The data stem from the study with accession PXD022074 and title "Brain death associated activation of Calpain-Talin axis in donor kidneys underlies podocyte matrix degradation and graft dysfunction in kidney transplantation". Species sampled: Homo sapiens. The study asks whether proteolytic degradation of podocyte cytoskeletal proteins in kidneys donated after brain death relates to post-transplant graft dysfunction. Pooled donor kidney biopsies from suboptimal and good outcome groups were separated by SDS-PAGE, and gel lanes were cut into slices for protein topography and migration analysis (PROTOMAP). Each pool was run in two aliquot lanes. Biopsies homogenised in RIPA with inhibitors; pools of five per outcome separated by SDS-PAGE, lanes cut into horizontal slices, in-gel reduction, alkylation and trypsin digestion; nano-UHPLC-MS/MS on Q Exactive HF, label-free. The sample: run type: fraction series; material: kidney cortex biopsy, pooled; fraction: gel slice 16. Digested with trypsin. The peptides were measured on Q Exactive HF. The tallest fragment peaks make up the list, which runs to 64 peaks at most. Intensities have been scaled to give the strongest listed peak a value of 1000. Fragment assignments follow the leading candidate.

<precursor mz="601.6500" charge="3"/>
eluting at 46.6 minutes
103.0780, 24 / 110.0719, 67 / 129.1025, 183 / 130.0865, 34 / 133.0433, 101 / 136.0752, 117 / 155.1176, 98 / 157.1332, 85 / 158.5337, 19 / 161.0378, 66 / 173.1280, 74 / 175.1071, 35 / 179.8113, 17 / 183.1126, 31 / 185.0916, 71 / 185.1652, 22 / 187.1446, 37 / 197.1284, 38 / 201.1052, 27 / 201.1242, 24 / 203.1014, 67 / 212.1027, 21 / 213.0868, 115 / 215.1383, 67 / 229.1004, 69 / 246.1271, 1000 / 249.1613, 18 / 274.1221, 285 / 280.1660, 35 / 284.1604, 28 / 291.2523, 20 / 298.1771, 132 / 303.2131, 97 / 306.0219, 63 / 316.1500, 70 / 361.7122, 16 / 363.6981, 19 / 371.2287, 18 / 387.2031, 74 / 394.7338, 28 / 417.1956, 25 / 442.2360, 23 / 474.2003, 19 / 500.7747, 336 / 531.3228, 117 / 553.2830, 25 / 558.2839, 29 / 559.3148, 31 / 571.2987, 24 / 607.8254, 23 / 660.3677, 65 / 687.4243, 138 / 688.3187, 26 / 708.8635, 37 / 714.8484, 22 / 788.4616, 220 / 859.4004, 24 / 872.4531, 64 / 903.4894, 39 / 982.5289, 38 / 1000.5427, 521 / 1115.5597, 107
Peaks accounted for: 303.2131 -> y2 +RK; 531.3228 -> y4 +ID; 687.4243 -> y6 +GV; 788.4616 -> y7 +T; 394.7338 -> y7++; 903.4894 -> y8 +D; 1000.5427 -> y9 +P; 500.7747 -> y9++; 1115.5597 -> y10 +D; 558.2839 -> y10++; 607.8254 -> y11++ +V; 708.8635 -> y13++ +TT; 274.1221 -> b2 +C[Carbamidomethyl]I; 387.2031 -> b3 +L; 129.1025 -> y1-H2O; 130.0865 -> y1-NH3; 982.5289 -> y9-H2O; 571.2987 -> b5-H2O; 133.0433 -> a1; 246.1271 -> a2; 173.1280 -> internal-TV-CO; 175.1071 -> internal-TT-CO; 183.1126 -> internal-TV-H2O; 185.0916 -> internal-DP-CO; 187.1446 -> internal-LT-CO; 197.1284 -> internal-LT-H2O; 201.1242 -> internal-TV; 203.1014 -> internal-TT; 213.0868 -> internal-DP; 215.1383 -> internal-LT; 316.1500 -> internal-TVD; 371.2287 -> internal-TGVI; 417.1956 -> internal-TTVD
Putative IDs:
1. C[Carbamidomethyl]ILTTVDPDTGVIDRK: near certain, 99%
Intensity explained: 77%
Bond coverage: 10 of 15
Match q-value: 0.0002
Precursor neutral mass: 1801.928 Da